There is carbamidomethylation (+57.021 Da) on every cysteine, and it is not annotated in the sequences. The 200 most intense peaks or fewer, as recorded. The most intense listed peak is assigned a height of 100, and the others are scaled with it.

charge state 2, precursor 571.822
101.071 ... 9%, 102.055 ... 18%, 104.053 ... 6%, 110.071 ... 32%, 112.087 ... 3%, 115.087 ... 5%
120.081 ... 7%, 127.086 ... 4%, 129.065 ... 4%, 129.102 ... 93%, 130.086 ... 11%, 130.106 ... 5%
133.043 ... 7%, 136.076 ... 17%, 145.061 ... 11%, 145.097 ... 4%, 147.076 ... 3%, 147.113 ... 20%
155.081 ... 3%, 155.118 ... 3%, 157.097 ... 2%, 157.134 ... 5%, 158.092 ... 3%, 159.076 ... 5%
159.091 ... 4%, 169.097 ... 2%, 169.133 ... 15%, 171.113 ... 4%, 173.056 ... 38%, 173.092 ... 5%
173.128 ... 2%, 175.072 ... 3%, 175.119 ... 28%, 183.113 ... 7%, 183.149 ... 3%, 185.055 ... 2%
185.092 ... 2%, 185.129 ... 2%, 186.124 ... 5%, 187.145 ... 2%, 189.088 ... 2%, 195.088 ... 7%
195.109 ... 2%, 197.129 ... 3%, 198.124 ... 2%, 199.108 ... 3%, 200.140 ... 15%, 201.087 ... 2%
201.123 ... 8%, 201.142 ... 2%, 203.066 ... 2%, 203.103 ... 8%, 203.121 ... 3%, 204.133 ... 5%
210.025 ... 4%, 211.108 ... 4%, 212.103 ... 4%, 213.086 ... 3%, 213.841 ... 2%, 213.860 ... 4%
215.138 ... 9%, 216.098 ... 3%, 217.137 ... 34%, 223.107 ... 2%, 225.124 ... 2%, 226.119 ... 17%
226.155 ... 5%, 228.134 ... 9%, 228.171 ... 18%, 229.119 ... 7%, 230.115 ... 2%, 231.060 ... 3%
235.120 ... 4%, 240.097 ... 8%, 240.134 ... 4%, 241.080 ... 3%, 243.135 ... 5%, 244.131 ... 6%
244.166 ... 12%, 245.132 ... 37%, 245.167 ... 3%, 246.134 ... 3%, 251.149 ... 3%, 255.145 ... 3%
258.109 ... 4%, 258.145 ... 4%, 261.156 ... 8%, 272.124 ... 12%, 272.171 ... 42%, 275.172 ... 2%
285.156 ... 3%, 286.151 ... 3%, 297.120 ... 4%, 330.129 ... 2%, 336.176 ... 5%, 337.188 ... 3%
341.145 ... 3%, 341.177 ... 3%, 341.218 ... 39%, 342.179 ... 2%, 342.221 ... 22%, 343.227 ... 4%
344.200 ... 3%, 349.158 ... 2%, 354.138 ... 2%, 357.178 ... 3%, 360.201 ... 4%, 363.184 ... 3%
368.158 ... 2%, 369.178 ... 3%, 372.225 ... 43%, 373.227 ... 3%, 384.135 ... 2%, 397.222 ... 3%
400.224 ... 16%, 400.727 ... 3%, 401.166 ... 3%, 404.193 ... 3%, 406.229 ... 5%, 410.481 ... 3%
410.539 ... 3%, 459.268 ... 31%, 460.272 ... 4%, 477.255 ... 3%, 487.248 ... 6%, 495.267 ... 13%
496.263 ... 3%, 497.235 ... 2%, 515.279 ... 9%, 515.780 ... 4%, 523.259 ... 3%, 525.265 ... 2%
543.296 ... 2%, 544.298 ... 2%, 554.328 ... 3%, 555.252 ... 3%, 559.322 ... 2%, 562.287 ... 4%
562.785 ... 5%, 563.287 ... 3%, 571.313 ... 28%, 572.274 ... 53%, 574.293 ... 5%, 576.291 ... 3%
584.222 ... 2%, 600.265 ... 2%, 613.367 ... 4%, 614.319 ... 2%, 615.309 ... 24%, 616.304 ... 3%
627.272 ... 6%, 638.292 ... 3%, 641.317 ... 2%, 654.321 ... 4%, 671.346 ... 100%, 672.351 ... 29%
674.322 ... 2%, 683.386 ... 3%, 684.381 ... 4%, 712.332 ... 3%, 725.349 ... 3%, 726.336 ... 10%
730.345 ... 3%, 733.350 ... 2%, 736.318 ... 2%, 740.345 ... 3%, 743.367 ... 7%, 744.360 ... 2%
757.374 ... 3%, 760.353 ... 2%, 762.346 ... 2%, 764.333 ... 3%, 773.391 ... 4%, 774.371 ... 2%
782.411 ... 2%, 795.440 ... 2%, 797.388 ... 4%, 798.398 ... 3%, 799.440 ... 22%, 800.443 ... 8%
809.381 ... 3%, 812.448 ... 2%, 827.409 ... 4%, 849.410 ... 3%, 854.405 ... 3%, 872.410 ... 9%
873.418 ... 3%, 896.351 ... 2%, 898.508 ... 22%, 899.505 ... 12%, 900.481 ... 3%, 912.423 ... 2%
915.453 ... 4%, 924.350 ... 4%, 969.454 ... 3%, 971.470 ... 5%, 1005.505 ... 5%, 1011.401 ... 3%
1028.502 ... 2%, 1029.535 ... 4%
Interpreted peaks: y(1) (175.12); y(4) (459.27); y(5) (574.29); y(6) (671.35); y(6)++ (336.18); y(7) (799.44); y(7)++ (400.22); y(8) (898.51); y(9)++ (515.28); b(2) (245.13); b(3) (344.20); b(6) (684.38); y(1)-NH3 (158.09); y(2)-NH3 (286.15); y(6)-NH3 (654.32); y(7)-NH3 (782.41); a(2) (217.14); int. DGV (272.12); int. GVQ (285.16); int. PDGV (369.18); int. PDGVQ (497.24); imm. Q (101.07); imm. M (104.05); imm. R-NH3 (112.09); b(2) isotope (246.13); y(7)++ isotope (400.73); y(4) isotope (460.27); y(9)++ isotope (515.78); y(6) isotope (672.35); y(7) isotope (800.44); y(8) isotope (899.51)
Putative peptide: IMVKPDGVQR
Est. probability: 99%
Other candidates: n/a
Mods: none
Formula: C49H87N15O14S
Share of listed intensity explained: 28%
Bond coverage: 7 of 9
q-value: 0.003
Neutral mass: 1141.629 Da
Order not fixed by the main ion series: G7-Q9

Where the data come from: The sample was obtained from Dreissena rostriformis bugensis. Conditions of this sample: material: digestive gland. The proteins had been digested by trypsin. Note that the instrument was Q Exactive HF-X.